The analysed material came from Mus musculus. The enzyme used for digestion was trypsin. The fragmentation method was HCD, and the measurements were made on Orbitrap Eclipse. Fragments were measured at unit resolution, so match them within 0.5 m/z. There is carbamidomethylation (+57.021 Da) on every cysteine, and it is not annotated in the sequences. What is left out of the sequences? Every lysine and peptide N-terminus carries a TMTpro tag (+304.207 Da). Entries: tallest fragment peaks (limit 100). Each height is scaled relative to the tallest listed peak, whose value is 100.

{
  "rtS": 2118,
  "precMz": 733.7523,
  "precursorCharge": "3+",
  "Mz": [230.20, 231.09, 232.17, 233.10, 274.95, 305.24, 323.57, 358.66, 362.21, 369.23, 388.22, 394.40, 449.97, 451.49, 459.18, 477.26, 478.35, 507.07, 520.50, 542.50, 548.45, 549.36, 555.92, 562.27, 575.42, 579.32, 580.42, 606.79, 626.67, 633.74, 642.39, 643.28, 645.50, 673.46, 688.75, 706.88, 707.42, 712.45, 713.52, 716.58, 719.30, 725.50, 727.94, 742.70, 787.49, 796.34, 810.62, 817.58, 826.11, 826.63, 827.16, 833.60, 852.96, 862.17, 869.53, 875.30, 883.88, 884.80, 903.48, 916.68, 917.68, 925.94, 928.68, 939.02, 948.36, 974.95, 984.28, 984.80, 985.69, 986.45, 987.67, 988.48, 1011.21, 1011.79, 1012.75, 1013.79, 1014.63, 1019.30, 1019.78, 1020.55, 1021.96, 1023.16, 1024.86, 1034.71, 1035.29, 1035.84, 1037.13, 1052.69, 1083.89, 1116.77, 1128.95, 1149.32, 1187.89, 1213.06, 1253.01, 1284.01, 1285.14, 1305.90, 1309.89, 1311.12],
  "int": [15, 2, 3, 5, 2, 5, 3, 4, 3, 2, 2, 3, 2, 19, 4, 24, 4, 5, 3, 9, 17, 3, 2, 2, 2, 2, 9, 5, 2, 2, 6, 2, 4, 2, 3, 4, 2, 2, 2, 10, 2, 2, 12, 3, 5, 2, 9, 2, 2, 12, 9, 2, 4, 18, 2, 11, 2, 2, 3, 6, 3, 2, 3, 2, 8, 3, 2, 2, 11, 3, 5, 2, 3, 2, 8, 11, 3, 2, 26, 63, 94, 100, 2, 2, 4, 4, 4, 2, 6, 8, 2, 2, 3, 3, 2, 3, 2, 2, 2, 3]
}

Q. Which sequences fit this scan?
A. GDAPAAEAEAKEK
Probability correct: 0.99

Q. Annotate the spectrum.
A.
- b(2), 477.26
- y(1), 451.49
- y(11)++, 862.17
- b(3), 548.45
- y(10)++, 826.63
- prec-H2O+++, 727.94
- b(12)++, 875.30
- b(5), 716.58
- y(2), 580.42
- y(4)++, 542.50
- b(11)++, 810.62
- b(9), 1116.77
- y(3), 1012.75
- b(7), 916.68
- y(4), 1083.89
- b(6), 787.49
- b(8), 987.67
- b(2) M+1, 478.35
- b(4), 645.50
- b(10), 1187.89
- b(7) M+1, 917.68
- y(6), 1284.01
- b(6)++, 394.40
- a(3), 520.50
- y(8)++, 742.70
- b(3) M+1, 549.36
- b(8) M+1, 988.48
- y(6) M+1, 1285.14

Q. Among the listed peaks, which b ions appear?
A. b2, b3, b4, b5, b6, b7, b8, b9, b10, b11 and b12.